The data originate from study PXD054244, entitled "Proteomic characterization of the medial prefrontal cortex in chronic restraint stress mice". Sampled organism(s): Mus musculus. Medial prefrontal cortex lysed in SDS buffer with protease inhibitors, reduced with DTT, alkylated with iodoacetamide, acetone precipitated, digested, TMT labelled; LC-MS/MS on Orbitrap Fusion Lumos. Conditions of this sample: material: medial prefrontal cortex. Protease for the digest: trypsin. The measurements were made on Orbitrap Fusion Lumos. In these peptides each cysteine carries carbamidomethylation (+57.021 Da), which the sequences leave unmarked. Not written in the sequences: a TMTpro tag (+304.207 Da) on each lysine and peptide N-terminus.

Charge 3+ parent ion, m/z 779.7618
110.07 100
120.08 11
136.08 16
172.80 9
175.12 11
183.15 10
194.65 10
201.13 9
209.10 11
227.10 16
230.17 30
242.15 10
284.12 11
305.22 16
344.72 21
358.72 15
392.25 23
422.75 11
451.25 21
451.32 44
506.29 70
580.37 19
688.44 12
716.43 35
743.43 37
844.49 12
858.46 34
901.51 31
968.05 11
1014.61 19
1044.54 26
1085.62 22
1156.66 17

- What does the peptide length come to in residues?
  A total of 15 residues.

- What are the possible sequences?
  * SNPIQGLAAHWDYEK: 90%

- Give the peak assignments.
  110.07 -> Imm-H | 506.29 -> b2 | 451.32 -> y1 | 743.43 -> y3 | 716.43 -> b4 | 858.46 -> y4 | 901.51 -> b6 | 1044.54 -> y5 | 392.25 -> b1 | 1085.62 -> b8 | 1014.61 -> b7 | 580.37 -> y2 | 1156.66 -> b9 | 136.08 -> Imm-Y | 305.22 -> cleaved tag | 688.44 -> a4 | 844.49 -> b5 | 209.10 -> internal AH | 242.15 -> internal IQ

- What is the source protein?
  Cytochrome c oxidase subunit 4 isoform 2, mitochondrial (Cox4i2, Q91W29), residues 153 to 167.